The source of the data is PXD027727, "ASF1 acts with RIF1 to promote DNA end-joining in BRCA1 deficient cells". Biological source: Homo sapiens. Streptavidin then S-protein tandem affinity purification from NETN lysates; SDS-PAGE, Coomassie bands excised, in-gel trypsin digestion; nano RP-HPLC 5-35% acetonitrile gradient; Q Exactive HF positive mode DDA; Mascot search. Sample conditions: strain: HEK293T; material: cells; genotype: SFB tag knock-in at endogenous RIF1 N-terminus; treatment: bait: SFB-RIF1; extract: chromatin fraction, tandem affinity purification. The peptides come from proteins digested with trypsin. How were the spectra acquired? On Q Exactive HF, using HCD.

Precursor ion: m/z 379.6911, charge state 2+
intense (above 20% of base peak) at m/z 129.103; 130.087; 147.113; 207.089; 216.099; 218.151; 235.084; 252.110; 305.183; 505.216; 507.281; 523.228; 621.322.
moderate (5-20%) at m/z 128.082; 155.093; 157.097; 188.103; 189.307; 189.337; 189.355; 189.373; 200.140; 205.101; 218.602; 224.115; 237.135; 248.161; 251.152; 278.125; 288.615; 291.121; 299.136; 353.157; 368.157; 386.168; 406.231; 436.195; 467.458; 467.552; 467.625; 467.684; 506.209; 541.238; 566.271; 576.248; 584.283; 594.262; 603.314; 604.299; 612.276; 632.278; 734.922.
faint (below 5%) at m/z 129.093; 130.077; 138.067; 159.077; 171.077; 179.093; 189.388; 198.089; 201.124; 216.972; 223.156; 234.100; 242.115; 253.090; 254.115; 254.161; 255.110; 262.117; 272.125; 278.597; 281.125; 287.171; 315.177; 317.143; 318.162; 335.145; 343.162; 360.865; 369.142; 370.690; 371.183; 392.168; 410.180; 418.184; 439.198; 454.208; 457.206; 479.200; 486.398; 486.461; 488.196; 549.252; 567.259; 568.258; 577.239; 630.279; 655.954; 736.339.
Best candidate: HNTTSAK
Chance of being right: 90%
Competing matches: none close
PTMs: none | Elemental formula: C30H51N11O12 | Matched intensity: 67% | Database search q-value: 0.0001 | From protein: Telomere-associated protein RIF1 (RIF1, Q5UIP0) | Position in protein: 2250-2256 | Taxon: Homo sapiens | Order taken from the database: none
Assigned peaks:
- 129.103: y1-H2O
- 130.087: y1-NH3
- 147.113: y1
- 159.077: int. SA
- 188.103: int. NT-CO
- 198.089: int. NT-H2O
- 200.140: y2-H2O
- 201.124: y2-NH3
- 216.099: int. NT
- 218.151: y2
- 218.602: b4-H2O++
- 224.115: a2
- 234.100: b2-H2O
- 235.084: b2-NH3
- 252.110: b2
- 262.117: b5-H2O++
- 287.171: y3-H2O
- 305.183: y3
- 335.145: b3-H2O
- 353.157: b3
- 370.690: p-H2O++
- 371.183: p-NH3++
- 406.231: y4
- 436.195: b4-H2O
- 454.208: b4
- 507.281: y5
- 523.228: b5-H2O
- 541.238: b5
- 584.283: a6
- 594.262: b6-H2O
- 603.314: y6-H2O
- 604.299: y6-NH3
- 612.276: b6
- 621.322: y6